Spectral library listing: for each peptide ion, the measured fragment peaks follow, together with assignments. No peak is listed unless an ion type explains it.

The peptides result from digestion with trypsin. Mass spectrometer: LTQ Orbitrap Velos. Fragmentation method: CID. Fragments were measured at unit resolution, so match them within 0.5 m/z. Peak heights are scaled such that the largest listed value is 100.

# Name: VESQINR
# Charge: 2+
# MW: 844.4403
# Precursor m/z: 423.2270
m/z	Relative	label
617.42	100.0	y5
414.35	99.5	precursor-H2O++
229.07	31.6	b2
618.39	17.3	y5 isotope
201.10	15.6	a2
289.17	6.0	y2
746.47	5.7	y6
530.38	4.6	y4
599.39	4.6	y5-H2O
444.30	3.8	b4
175.11	3.6	y1
557.44	3.4	b5
316.17	3.2	b3
671.43	2.3	b6
Probability: 0.99

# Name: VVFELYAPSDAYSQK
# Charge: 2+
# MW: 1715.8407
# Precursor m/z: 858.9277
m/z	Relative	label
895.50	100.0	y8
966.52	64.6	y9
822.55	46.7	b7
1129.62	39.7	y10
751.42	32.0	b6
588.46	11.6	b5
896.49	11.1	y8 isotope
723.49	10.7	a6
759.87	9.4	y13++
967.55	8.1	y9 isotope
1242.62	6.8	y11
794.53	6.0	a7
823.51	5.4	b7 isotope
560.33	4.5	a5
1355.81	4.5	b12
1192.58	3.9	b11
475.34	3.9	b4
1130.58	3.9	y10 isotope
1570.95	3.6	b14
804.37	3.3	b7-H2O
1371.63	3.0	y12
362.21	2.6	y3
Probability: 0.99